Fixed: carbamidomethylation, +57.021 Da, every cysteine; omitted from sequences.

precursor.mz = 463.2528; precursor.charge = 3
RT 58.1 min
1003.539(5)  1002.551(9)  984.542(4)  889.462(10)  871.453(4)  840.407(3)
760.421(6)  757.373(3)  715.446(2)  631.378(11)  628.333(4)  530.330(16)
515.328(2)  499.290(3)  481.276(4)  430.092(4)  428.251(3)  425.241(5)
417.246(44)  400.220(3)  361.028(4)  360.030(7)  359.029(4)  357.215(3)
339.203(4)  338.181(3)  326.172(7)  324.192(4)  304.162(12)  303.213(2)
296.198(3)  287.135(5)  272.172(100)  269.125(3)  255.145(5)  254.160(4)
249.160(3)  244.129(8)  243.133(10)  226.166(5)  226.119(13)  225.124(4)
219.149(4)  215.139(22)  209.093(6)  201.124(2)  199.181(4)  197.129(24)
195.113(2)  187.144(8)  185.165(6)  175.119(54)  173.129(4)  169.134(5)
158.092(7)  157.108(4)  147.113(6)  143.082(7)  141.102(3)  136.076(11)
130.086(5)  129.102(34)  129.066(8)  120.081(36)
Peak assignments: 175.119 y1 +R | 304.162 y2 +E | 417.246 y3 +L | 530.330 y4 +I | 631.378 y5 +T | 760.421 y6 +E | 889.462 y7 +E | 1002.551 y8 +L | 143.082 b2 +AA | 499.290 b5 +DKL | 628.333 b6 +E | 757.373 b7 +E | 157.108 y1-18 | 158.092 y1-17 | 287.135 y2-17 | 400.220 y3-17 | 871.453 y7-18 | 984.542 y8-18 | 481.276 b5-18 | 840.407 b8-18 | 357.215 int. DKL | 428.251 int. ADKL
Candidate sequences: {"AADKLEETILER": "99%"}
Explained intensity: 35%
Bonds covered: 9 of 11
Precursor neutral mass: 1386.737 Da
Stretches of unproven order: D3-K4

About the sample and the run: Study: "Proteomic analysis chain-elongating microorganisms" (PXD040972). Experimental condition: organism: Clostridium kluyveri-dominated enrichment culture; material: cell pellet; medium: mineral medium. The proteins underwent trypsin digestion. Note that the data were acquired on Q Exactive with HCD fragmentation.